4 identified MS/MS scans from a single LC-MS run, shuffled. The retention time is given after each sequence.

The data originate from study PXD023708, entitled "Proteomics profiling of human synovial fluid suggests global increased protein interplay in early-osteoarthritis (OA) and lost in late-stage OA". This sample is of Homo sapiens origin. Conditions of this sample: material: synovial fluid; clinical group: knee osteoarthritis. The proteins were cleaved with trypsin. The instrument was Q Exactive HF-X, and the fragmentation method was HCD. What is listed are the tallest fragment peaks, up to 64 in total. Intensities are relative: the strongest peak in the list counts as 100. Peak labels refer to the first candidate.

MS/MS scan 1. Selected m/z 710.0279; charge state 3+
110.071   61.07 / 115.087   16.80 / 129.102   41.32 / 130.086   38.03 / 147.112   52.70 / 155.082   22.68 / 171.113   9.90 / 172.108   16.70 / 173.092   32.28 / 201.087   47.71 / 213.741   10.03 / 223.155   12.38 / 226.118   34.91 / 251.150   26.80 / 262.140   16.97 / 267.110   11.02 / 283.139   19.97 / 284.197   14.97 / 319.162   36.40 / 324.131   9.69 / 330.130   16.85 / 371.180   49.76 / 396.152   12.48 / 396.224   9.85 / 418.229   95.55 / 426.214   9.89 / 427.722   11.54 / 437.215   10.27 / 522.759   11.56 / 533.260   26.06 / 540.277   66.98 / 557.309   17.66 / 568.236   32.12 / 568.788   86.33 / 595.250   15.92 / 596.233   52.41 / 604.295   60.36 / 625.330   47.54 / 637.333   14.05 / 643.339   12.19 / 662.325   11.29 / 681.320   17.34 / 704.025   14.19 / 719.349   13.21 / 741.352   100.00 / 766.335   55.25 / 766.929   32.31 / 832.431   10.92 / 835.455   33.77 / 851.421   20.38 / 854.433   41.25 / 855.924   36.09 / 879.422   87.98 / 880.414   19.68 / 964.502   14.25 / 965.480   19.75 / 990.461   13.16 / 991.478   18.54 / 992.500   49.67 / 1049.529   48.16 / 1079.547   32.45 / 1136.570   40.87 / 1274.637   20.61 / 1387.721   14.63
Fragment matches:
y(7)	741.35
y(4)	418.23
b(8)	879.42
y(11)++	568.79
y(10)++	540.28
imm H	110.07
y(6)	604.30
b(7)	766.34
y(1)	147.11
b(5)	596.23
y(7)++	371.18
b(9)	992.50
b(10)	1049.53
b(2)	201.09
y(12)++	625.33
y(1)-H2O	129.10
y(8)	854.43
y(11)	1136.57
y(1)-NH3	130.09
y(3)	319.16
b(16)++	855.92
int(PQ)	226.12
y(16)++	835.46
y(10)	1079.55
y(15)++	766.93
a(2)	173.09
a(5)	568.24
int(HL)	251.15
y(5)	533.26
int(GP)	155.08
b(12)	1274.64
a(8)	851.42
int(GPQ)	283.14
b(19)++	991.48
y(2)	262.14
b(3)	330.13
int(LGI)	284.20
b(13)	1387.72
y(18)++	964.50
p-H2O+++	704.03
int(EEH)	396.15
int(HL-CO)	223.16
y(8)++	427.72
int(PQLHAD)	662.33
int(EH)	267.11
int(EHLG)	437.22
int(LG)	171.11
int(LGPQ)	396.22
int(HAD)	324.13
Best candidate: AEEEHLGILGPQLHADVGDK [firm]
Elution time: 55.3 minutes

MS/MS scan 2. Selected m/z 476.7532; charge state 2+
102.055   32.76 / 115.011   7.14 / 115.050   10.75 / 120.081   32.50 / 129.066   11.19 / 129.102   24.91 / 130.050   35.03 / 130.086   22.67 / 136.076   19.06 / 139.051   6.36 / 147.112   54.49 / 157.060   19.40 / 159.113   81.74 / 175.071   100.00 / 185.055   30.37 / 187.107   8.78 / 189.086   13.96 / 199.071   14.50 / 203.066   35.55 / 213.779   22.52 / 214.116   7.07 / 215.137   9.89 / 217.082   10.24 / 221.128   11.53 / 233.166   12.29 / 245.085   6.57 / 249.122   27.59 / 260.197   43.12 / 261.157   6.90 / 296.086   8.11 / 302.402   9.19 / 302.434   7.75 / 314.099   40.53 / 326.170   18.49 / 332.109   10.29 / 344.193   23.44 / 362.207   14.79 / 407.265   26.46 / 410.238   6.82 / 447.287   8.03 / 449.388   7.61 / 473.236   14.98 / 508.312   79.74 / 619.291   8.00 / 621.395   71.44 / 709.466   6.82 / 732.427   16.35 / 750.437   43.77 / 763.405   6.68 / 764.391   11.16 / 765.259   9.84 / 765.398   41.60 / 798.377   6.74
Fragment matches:
a(2)	175.07
y(4)	508.31
y(5)	621.40
y(1)	147.11
y(6)	750.44
y(2)	260.20
b(3)-H2O	314.10
b(2)	203.07
imm E	102.06
imm F	120.08
b(2)-H2O	185.06
int(TF)	249.12
y(3)	407.27
y(1)-H2O	129.10
y(1)-NH3	130.09
y(6)-H2O	732.43
int(ITF)	362.21
int(SE-H2O)	199.07
int(SE-CO)	189.09
int(TF-CO)	221.13
b(3)	332.11
int(SE)	217.08
int(IT)	215.14
y(7)-H2O++	410.24
Best candidate: DSEITFIK [firm]
Elution time: 52.8 minutes

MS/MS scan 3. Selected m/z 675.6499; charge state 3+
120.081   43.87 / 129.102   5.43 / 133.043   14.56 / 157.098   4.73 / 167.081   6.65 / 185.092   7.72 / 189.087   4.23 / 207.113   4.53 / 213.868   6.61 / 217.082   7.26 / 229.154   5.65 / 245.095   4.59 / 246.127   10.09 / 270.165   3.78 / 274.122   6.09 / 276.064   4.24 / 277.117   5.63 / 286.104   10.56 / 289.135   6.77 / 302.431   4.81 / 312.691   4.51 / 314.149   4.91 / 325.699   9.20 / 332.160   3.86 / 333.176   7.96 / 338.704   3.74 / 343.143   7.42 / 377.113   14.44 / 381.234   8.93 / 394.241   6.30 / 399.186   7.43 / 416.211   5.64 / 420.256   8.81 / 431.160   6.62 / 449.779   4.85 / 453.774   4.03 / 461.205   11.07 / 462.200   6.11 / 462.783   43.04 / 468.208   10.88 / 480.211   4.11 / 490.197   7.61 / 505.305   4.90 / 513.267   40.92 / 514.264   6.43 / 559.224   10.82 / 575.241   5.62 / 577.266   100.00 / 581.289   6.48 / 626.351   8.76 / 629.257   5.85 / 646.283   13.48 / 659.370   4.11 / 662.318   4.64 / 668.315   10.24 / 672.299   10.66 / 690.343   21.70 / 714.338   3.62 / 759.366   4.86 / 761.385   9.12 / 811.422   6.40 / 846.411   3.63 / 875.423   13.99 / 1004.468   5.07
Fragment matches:
y(5)	577.27
imm F	120.08
y(5)-CH4SO	513.27
y(6)	690.34
imm C(cam)	133.04
b(3)	377.11
y(8)	875.42
int(PSFENA)	646.28
int(PSFE)	461.21
b(5)-H2O	559.22
b(6)-H2O	672.30
y(12)++	668.32
int(C(cam)L-CO)	246.13
y(7)	761.39
y(6)-CH4SO	626.35
y(3)	333.18
int(PS)	185.09
b(4)	490.20
b(2)	217.08
y(5)++	289.14
int(PS-H2O)	167.08
int(PM(ox)GE)	431.16
y(4)-H2O	462.20
int(C(cam)L)	274.12
y(4)-CH4SO	416.21
int(FE)	277.12
int(PSFEN)	575.24
y(1)-H2O	129.10
y(9)	1004.47
int(PSF-H2O)	314.15
y(14)-H2O++	759.37
int(PS-CO)	157.10
int(PM(ox))	245.10
int(DC(cam))	276.06
a(2)	189.09
y(4)	480.21
int(PSF)	332.16
Best candidate: TDC(cam)LSLPSFENAIPM(ox)GEK [firm]
Elution time: 95.0 minutes

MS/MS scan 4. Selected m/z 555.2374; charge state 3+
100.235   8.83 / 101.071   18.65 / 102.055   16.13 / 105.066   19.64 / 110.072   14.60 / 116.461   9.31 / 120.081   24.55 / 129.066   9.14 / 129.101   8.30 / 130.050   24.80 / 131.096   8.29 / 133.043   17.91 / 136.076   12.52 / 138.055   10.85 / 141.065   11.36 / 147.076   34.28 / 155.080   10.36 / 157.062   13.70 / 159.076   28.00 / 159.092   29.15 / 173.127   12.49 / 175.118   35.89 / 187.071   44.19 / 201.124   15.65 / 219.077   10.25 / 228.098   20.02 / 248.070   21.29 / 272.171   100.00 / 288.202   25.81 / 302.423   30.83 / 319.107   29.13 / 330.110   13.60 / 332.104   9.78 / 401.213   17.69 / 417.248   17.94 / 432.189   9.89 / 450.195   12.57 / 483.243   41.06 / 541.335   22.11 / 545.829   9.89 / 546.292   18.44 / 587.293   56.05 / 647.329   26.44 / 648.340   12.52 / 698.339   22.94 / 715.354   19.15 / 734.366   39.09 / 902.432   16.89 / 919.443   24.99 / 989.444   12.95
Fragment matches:
y(2)	272.17
y(4)	587.29
y(1)	175.12
imm W	159.09
b(3)	319.11
b(2)	248.07
y(5)	715.35
imm Q	101.07
imm C(cam)	133.04
y(3)	401.21
imm E	102.06
b(4)	432.19
Best candidate: SC(cam)ALDQNC(cam)QWEPR [firm]
Elution time: 42.3 minutes